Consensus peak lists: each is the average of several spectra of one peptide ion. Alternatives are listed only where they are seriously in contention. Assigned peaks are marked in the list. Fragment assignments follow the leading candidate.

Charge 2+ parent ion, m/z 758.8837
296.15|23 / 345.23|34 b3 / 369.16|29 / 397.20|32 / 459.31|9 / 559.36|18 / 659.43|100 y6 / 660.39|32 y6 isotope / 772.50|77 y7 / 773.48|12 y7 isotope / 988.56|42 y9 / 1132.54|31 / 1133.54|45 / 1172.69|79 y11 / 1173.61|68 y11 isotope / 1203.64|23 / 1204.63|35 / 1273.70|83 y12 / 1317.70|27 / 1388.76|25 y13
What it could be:
  QDTSPDTLVVTANR, probability 90%
Formula: C62H105N19O25; Calculated monoisotopic mass: 1515.7529 Da; Bonds covered: 6 of 13; Source protein: Vitamin B12 transporter BtuB (btuB, P06129)

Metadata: Source species: Escherichia coli. Precursors were fragmented using HCD. Fragment masses are of low resolution, good to about 0.5 m/z.